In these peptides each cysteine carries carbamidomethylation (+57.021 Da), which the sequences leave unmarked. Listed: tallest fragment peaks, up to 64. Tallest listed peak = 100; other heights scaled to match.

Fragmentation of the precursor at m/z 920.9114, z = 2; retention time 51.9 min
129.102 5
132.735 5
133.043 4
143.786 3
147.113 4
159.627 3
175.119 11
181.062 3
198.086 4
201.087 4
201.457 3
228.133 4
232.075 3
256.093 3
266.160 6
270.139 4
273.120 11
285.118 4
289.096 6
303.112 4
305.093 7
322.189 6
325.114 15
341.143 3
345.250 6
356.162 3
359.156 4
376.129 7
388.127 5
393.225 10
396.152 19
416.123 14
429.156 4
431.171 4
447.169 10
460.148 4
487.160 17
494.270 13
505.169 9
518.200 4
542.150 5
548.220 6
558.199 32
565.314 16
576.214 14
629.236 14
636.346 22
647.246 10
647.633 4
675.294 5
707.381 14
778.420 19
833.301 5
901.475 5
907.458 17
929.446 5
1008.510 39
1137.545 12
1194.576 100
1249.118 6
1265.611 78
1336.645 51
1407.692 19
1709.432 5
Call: ESGCAAAGETEAAAATAFR
Reliability: 0.99
Modified residues: only the fixed ones
Formula: C74H117N23O30S
Theoretical neutral mass: 1839.8057 Da
Precursor error: +1.4 ppm
Backbone bonds with an ion: 15 of 18
Measured neutral mass: 1839.808 Da
Order not shown by the fragments: E1-C4
Peaks accounted for:
129.102 5 unknown
132.735 5 unknown
133.043 4 imm. C(cam)
143.786 3 unknown
147.113 4 unknown
159.627 3 unknown
175.119 11 y1
181.062 3 unknown
198.086 4 unknown
201.087 4 internal EA
201.457 3 unknown
228.133 4 unknown
232.075 3 internal CA
256.093 3 b3-H2O
266.160 6 unknown
270.139 4 unknown
273.120 11 unknown
285.118 4 unknown
289.096 6 internal GCA
303.112 4 internal CAA
305.093 7 internal SGC
322.189 6 y2
325.114 15 unknown
341.143 3 unknown
345.250 6 unknown
356.162 3 unknown
359.156 4 internal AGET
376.129 7 internal SGCA
388.127 5 unknown
393.225 10 y3
396.152 19 unknown
416.123 14 b4-H2O
429.156 4 unknown
431.171 4 unknown
447.169 10 unknown
460.148 4 unknown
487.160 17 b5-H2O
494.270 13 y4
505.169 9 b5
518.200 4 unknown
542.150 5 unknown
548.220 6 unknown
558.199 32 b6-H2O
565.314 16 y5
576.214 14 b6
629.236 14 b7-H2O
636.346 22 y6
647.246 10 b7
647.633 4 unknown
675.294 5 unknown
707.381 14 y7
778.420 19 y8
833.301 5 b9
901.475 5 unknown
907.458 17 y9
929.446 5 unknown
1008.510 39 y10
1137.545 12 y11
1194.576 100 y12
1249.118 6 unknown
1265.611 78 y13
1336.645 51 y14
1407.692 19 y15
1709.432 5 unknown

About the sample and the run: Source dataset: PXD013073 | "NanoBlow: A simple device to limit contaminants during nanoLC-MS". This one is from Mus musculus. Sample details: material: brain tryptic digest; dose: 100 ng peptide injected. The proteins underwent trypsin digestion. Peptides were fragmented with HCD and the spectra were recorded on Q Exactive.